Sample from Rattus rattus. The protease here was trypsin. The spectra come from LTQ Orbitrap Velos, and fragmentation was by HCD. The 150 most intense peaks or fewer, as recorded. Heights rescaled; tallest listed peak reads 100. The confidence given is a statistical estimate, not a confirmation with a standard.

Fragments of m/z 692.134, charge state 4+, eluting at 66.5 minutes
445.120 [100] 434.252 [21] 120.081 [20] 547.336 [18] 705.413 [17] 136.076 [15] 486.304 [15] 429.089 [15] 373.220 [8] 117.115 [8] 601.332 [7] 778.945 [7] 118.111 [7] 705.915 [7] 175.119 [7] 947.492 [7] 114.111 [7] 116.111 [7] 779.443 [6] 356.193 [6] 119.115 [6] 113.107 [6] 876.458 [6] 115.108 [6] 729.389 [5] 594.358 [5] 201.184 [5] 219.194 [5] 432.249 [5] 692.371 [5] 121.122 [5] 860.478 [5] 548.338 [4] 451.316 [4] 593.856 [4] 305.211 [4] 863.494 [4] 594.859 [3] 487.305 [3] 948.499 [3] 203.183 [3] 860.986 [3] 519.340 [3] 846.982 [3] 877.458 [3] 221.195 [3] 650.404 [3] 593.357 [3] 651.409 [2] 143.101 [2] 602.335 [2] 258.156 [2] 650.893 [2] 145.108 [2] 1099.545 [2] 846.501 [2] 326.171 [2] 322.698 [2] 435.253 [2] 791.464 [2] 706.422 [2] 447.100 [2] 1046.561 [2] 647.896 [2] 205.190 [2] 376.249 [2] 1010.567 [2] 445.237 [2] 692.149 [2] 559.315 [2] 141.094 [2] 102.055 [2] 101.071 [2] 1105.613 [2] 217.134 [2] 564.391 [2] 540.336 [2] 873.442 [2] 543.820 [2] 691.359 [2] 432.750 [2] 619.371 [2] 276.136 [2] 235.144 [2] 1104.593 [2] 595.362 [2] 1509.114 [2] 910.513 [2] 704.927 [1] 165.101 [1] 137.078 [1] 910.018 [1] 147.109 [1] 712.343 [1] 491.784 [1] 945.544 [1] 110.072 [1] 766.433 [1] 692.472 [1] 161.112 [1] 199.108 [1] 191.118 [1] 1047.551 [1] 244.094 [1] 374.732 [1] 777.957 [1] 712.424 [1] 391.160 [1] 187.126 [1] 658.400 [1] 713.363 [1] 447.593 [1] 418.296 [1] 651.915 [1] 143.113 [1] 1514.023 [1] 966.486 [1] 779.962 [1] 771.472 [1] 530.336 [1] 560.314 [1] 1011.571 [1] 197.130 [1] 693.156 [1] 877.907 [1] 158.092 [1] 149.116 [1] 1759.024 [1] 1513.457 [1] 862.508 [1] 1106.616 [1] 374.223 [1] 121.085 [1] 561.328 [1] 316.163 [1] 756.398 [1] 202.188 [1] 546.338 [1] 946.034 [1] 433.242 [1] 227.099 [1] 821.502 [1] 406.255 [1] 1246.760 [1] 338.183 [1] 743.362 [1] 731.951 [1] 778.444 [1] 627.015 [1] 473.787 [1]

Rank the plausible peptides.
(itraq8)-EIPFAK(itraq8)DFYVAFQDLPTR (0.99)

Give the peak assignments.
175.119 -> y1; 373.220 -> y3; 486.304 -> y4; 601.332 -> y5; 729.389 -> y6; 876.458 -> y7; 947.492 -> y8; 1046.561 -> y9; 434.252 -> b1; 547.336 -> b2; 791.464 -> b4; 862.508 -> b5; 647.896 -> b6++; 705.413 -> b7++; 778.945 -> b8++; 860.478 -> b9++; 910.018 -> b10++; 945.544 -> b11++; 158.092 -> y1-NH3; 258.156 -> y2-H2O; 356.193 -> y3-NH3; 235.144 -> y4-NH3++; 1010.567 -> b12-NH3++; 406.255 -> a1; 519.340 -> a2; 316.163 -> int. PFA; 326.171 -> int. DLP; 391.160 -> int. FQD; 619.371 -> int. AK(itraq8)D; 651.409 -> int. FAK(itraq8); 766.433 -> int. FAK(itraq8)D; 863.494 -> int. PFAK(itraq8)D; 101.071 -> imm. Q; 102.055 -> imm. E; 136.076 -> imm. Y; 305.211 -> intact tag; 113.107 -> reporter ion; 114.111 -> reporter ion; 115.108 -> reporter ion; 116.111 -> reporter ion; 117.115 -> reporter ion; 118.111 -> reporter ion; 119.115 -> reporter ion; 121.122 -> reporter ion; 137.078 -> imm. Y isotope; 374.223 -> y3 isotope; 435.253 -> b1 isotope; 487.305 -> y4 isotope; 548.338 -> b2 isotope; 602.335 -> y5 isotope; 705.915 -> b7++ isotope; 706.422 -> b7++ 2nd isotope; 779.443 -> b8++ isotope; 860.986 -> b9++ isotope; 877.458 -> y7 isotope; 910.513 -> b10++ isotope; 946.034 -> b11++ isotope; 948.499 -> y8 isotope; 1047.551 -> y9 isotope

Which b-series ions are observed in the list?
b1, b2, b4, b5, b6, b7, b8, b9, b10 and b11.

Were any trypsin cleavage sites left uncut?
1: after K6.

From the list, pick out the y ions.
y1, y3, y4, y5, y6, y7, y8 and y9.